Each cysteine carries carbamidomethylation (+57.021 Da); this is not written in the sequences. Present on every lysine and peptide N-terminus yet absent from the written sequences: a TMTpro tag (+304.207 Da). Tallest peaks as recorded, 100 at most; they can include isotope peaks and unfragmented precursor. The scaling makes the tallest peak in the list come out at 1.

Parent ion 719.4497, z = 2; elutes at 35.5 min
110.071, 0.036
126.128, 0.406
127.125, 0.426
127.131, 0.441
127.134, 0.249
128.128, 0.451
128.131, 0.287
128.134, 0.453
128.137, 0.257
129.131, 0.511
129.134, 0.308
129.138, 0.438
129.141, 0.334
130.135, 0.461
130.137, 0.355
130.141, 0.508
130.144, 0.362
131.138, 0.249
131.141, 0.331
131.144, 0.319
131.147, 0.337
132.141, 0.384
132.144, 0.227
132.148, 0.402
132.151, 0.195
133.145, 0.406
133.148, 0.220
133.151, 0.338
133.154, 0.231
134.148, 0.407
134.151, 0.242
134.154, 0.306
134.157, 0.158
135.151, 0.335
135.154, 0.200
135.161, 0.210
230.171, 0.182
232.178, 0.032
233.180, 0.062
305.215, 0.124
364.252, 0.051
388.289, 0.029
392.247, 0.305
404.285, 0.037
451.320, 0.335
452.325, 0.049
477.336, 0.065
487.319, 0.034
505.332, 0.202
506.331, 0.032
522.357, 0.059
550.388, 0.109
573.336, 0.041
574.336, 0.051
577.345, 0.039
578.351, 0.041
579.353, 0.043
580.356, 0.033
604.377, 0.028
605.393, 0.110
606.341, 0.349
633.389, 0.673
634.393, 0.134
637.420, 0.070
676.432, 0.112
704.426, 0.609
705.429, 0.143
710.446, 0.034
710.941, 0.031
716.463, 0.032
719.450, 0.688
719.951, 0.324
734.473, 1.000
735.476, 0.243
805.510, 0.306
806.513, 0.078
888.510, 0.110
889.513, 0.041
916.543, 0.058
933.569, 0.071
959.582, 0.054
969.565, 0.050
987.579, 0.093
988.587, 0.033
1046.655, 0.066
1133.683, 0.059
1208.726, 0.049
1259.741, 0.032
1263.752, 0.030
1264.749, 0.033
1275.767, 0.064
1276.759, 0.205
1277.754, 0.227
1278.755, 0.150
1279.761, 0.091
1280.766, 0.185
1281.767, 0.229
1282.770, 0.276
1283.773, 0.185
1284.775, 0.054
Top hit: SLQAPSVK
ID confidence: 99%
Modifications: only the fixed ones | Precursor error: +0.0 ppm | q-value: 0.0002 | From protein: Kinetochore protein NDC80 homolog (NDC80, O14777) | Species: Homo sapiens | Order not shown by the fragments: none
Fragment assignments:
y1+ +K	451.320
y2+ +V	550.388
y3+ +S	637.420
y4+ +P	734.473
y5+ +A	805.510
y6+ +Q	933.569
y7+ +L	1046.655
b1+ +S	392.247
b2+ +L	505.332
b3+ +Q	633.389
b4+ +A	704.426
b6+ +PS	888.510
b7+ +V	987.579
y4-H2O+	716.463
y6-NH3+	916.543
b2-H2O+	487.319
b7-H2O+	969.565
a1+	364.252
a2+	477.336
a3+	605.393
a4+	676.432
a7+	959.582
p-H2O++	710.446
p++	719.450
intact tag	305.215
tag reporter	126.128
tag reporter	127.125
tag reporter	127.131
tag reporter	127.134
tag reporter	128.128
tag reporter	128.131
tag reporter	128.134
tag reporter	128.137
tag reporter	129.131
tag reporter	129.134
tag reporter	129.138
tag reporter	129.141
tag reporter	130.135
tag reporter	130.137
tag reporter	130.141
tag reporter	130.144
tag reporter	131.138
tag reporter	131.141
tag reporter	131.144
tag reporter	131.147
tag reporter	132.141
tag reporter	132.144
tag reporter	132.148
tag reporter	132.151
tag reporter	133.145
tag reporter	133.148
tag reporter	133.151
tag reporter	133.154
tag reporter	134.148
tag reporter	134.151
tag reporter	134.154
tag reporter	134.157
tag reporter	135.151
tag reporter	135.154
tag reporter	135.161
y1+ iso1	452.325
b2+ iso1	506.331
b3+ iso1	634.393
b4+ iso1	705.429
p++ iso1	719.951
y4+ iso1	735.476
y5+ iso1	806.513
b6+ iso1	889.513
b7+ iso1	988.587

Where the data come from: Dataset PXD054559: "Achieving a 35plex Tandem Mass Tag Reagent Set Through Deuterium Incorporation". The sample originates from Homo sapiens. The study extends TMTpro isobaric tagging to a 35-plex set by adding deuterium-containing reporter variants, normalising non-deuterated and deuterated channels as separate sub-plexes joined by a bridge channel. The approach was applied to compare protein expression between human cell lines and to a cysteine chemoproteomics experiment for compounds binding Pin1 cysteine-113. Experimental condition: material: cells. Proteolysis: trypsin. Dissociation method: HCD.